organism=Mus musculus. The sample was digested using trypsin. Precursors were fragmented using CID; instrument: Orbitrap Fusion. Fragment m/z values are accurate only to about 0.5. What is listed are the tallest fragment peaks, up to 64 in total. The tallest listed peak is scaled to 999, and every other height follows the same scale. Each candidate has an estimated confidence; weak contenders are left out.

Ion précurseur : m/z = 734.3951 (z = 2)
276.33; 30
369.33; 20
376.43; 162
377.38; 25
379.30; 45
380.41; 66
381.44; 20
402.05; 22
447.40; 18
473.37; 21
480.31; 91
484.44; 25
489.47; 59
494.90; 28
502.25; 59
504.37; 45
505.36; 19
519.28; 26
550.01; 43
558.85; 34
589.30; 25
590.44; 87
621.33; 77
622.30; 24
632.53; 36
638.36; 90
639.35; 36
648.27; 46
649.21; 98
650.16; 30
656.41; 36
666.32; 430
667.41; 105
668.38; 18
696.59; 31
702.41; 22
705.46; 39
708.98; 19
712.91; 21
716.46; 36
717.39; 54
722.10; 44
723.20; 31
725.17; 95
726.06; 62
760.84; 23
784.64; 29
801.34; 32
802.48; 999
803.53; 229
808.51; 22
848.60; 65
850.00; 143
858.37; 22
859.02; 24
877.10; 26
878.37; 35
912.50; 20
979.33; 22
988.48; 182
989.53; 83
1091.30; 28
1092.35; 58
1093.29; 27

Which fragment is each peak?
376.43 y(1), 489.47 y(2), 590.44 y(3), 705.46 y(4), 802.48 y(5), 988.48 y(6), 480.31 b(4), 666.32 b(5), 878.37 b(7), 979.33 b(8), 784.64 y(5)-H2O, 648.27 b(5)-H2O, 649.21 b(5)-NH3, 638.36 a(5), 725.17 p-H2O 2+, 377.38 y(1) iso1, 650.16 b(5)-NH3 iso1, 667.41 b(5) iso1, 803.53 y(5) iso1, 989.53 y(6) iso1

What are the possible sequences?
* FGFQWPDTLK[+229.1629]: 0.99